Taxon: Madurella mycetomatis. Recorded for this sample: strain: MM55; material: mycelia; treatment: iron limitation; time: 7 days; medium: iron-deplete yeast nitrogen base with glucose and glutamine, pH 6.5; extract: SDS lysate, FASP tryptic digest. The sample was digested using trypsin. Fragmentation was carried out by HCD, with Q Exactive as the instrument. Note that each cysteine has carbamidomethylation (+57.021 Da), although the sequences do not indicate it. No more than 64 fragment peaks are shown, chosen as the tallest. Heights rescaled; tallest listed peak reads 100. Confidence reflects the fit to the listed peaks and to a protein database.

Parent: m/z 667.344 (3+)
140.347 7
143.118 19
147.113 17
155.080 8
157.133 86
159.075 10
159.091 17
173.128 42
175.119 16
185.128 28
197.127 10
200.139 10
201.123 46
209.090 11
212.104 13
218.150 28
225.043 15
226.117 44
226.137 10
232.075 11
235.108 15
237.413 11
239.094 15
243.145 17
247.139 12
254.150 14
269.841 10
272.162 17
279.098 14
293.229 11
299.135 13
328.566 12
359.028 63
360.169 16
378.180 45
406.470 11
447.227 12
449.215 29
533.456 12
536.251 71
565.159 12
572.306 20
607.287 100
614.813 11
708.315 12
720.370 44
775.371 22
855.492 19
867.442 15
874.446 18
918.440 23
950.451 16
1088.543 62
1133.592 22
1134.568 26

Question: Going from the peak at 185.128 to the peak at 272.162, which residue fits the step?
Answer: The two peaks differ by 87.034; this matches serine (S), residue mass 87.032.

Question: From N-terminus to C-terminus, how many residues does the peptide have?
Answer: A total of 18 residues.

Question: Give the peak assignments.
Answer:
y(1) +K: 147.113
y(2) +A: 218.150
y(3) +C: 378.180
y(4) +A: 449.215
y(5) +S: 536.251
y(6) +A: 607.287
y(7) +L: 720.370
y(8) +F: 867.442
b(2) +AI: 185.128
b(3) +S: 272.162
b(8): 855.492
b(10) +YD: 1133.592
y(2)-H2O: 200.139
y(2)-NH3: 201.123
y(3)-H2O: 360.169
b(3)-H2O: 254.150
a(2): 157.133
int AS: 159.075
int AC: 232.075
int NK: 243.145
int YD: 279.098

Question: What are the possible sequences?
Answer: {"AISINKEVYDFLASACAK": "99%"}

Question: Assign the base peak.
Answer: At m/z 607.287: y(6), corresponding to the last 6 residues (ASACAK), charge 1+.

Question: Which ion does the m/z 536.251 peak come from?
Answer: The peak at m/z 536.251 comes from y(5), that is, the last 5 residues (SACAK), charge 1+.